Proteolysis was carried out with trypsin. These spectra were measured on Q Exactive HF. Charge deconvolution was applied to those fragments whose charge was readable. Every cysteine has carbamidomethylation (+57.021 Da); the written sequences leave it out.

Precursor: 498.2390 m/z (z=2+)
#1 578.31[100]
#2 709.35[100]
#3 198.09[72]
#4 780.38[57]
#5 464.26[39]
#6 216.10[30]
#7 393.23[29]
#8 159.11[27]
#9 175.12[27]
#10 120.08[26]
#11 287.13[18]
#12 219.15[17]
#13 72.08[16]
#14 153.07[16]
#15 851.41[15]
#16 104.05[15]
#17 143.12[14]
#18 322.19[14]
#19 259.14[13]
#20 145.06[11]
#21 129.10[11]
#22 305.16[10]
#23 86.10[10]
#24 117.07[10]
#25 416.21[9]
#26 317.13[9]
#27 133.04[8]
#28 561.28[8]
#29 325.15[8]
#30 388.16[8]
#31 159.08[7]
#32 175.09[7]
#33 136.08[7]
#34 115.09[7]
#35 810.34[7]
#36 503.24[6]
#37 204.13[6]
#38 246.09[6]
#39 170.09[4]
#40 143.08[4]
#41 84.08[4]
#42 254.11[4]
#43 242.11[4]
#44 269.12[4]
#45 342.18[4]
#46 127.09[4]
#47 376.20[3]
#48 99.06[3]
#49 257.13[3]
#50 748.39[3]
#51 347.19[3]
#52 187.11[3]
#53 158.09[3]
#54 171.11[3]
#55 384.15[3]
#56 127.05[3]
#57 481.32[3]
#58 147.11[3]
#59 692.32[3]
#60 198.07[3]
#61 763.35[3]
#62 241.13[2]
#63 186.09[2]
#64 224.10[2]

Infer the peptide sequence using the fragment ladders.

The 2+ precursor at m/z 498.2390 corresponds to a neutral mass of 994.463 Da.

The y ions, taken from the C-terminus, build up from water plus a proton (19.018):
y1 175.12: +156.10 = R
y2 322.19: +147.07 = F
y3 393.23: +71.04 = A
y4 464.26: +71.03 = A
y5 578.31: +114.05 = N
y6 709.35: +131.04 = M
y7 780.38: +71.03 = A
y8 851.41: +71.03 = A
Last y ion to whole peptide (MH+): 144.06 = a gap (could be G + S, in either order)

b ions read from the N-terminal end; the starting point is a proton (1.007):
b2 145.06: +144.05 = a gap (could be G + S, in either order)
b3 216.10: +71.04 = A
b4 287.13: +71.03 = A

Putting the steps together: (144.05 Da)AAMNAAFR. This is not a full sequence.

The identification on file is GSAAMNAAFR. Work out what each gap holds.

144.05 = GS (calculated 144.053)
Total: 994.465 Da calculated, 994.463 Da from the precursor.

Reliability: 99%
Peaks accounted for: 175.12 (y1), 322.19 (y2), 393.23 (y3), 464.26 (y4), 578.31 (y5), 709.35 (y6), 780.38 (y7), 851.41 (y8), 145.06 (b2), 216.10 (b3), 287.13 (b4), 158.09 (y1-NH3), 305.16 (y2-NH3), 376.20 (y3-NH3), 561.28 (y5-NH3), 692.32 (y6-NH3), 763.35 (y7-NH3), 127.05 (b2-H2O), 198.09 (b3-H2O), 269.12 (b4-H2O), 117.07 (a2), 259.14 (a4), 115.09 (int. AA-CO), 143.08 (int. AA), 159.08 (int. SA), 186.09 (int. NA), 246.09 (int. MN), 257.13 (int. NAA), 317.13 (int. AMN), 388.16 (int. AAMN), 104.05 (imm. M), 120.08 (imm. F)